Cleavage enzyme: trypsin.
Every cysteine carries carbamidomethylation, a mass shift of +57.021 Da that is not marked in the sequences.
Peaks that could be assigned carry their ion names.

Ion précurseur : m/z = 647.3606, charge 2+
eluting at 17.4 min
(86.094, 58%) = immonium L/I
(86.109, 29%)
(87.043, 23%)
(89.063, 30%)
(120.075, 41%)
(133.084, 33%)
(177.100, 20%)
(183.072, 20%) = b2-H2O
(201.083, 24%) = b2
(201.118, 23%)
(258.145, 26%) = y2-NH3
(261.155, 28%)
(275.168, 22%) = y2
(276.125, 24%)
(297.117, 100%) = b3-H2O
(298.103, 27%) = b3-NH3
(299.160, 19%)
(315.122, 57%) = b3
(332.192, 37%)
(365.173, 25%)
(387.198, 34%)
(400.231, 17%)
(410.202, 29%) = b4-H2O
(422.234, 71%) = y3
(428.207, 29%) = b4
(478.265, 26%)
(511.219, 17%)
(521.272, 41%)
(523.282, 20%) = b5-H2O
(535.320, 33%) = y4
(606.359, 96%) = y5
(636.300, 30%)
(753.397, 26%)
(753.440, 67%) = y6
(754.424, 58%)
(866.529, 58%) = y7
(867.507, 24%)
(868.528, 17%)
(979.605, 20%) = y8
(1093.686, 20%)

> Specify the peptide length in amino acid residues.
Residues: 11.

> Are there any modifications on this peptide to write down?
No modification to report.

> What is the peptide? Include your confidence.
EANLLFAIFQK
Reliability: 0.99

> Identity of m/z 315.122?
The peak at m/z 315.122 is the ion b3, which here means the first 3 residues (EAN), charge 1+.

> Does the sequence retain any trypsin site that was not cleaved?
No missed cleavages.